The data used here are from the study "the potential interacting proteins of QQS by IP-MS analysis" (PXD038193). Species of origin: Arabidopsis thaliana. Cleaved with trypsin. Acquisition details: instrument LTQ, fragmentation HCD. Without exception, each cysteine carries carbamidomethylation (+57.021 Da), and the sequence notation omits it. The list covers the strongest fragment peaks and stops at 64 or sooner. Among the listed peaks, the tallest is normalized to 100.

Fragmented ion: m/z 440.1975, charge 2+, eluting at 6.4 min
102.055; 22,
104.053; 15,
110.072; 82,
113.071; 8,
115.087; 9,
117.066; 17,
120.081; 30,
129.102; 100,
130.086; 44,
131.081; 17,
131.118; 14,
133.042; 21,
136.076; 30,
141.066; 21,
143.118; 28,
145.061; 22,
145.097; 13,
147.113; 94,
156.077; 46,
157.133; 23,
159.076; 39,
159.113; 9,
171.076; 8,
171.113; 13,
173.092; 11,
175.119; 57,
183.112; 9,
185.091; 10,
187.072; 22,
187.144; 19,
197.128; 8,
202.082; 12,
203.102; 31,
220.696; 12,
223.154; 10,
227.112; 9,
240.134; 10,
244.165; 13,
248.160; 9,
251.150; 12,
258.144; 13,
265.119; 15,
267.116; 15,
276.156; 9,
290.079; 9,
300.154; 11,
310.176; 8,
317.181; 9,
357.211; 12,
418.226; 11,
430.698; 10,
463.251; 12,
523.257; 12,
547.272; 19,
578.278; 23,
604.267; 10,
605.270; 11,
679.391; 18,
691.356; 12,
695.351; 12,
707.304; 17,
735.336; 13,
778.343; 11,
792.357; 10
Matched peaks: y1 +K (147.113) | y2 +E (276.156) | y4 +AA (418.226) | y5 +E (547.272) | y7 +GM (735.336) | y8 +G (792.357) | b2 +SG (145.061) | b3 +G (202.082) | y1-H2O (129.102) | y1-NH3 (130.086) | y2-H2O (258.144) | a2 (117.066) | Imm-E (102.055) | Imm-M (104.053)
ID: SGGMEAAEK (confidence 0.99)
Calculated mass: 878.3804 Da | Precursor mass error: +0.1 ppm | Cleavages seen: 7 of 8 | Order taken from the database: none